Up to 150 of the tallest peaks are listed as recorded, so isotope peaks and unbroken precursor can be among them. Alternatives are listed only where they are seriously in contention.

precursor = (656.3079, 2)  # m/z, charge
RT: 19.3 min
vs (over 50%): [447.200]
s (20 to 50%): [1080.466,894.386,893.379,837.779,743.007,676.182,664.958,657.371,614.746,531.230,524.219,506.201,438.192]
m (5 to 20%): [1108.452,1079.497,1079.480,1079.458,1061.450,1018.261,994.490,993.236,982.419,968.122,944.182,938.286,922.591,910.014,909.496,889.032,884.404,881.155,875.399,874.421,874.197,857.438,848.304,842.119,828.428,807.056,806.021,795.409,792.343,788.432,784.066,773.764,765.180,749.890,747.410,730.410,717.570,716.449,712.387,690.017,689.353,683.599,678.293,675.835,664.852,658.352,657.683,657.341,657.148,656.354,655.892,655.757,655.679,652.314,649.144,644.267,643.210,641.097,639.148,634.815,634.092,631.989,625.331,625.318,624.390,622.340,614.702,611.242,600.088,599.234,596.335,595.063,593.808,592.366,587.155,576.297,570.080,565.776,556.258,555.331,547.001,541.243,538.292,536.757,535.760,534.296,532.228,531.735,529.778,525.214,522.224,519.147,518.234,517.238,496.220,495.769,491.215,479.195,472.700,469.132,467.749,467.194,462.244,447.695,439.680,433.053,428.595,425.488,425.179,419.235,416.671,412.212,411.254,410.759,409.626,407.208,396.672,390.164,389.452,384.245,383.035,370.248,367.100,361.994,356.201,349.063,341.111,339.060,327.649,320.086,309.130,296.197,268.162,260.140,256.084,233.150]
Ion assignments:
233.15,y2
419.24,y3
309.13,b4
524.22,b6
678.29,b8
792.34,b9
396.67,b9++
893.38,b10
447.20,b10++
1079.46,b11
506.20,b6-H2O
438.19,b10-H2O++
1061.45,b11-H2O
531.23,b11-H2O++
531.74,b11-H2O++ M+1
Proposed sequence: HGGGNTPGNTWLT
Probability correct: 90%
Modified residues: none | Molecular formula: C56H82N18O19 | Share of listed intensity explained: 17% | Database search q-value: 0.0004 | Protein's organism: Mus musculus | Observed mass: 1310.601 Da

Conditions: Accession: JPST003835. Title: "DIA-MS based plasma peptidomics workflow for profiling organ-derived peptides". Source species: Mus musculus. Experimental condition: material: kidney; extract: endogenous peptide extract. Digestion: none; peptides measured without protease treatment. MS used: timsTOF HT.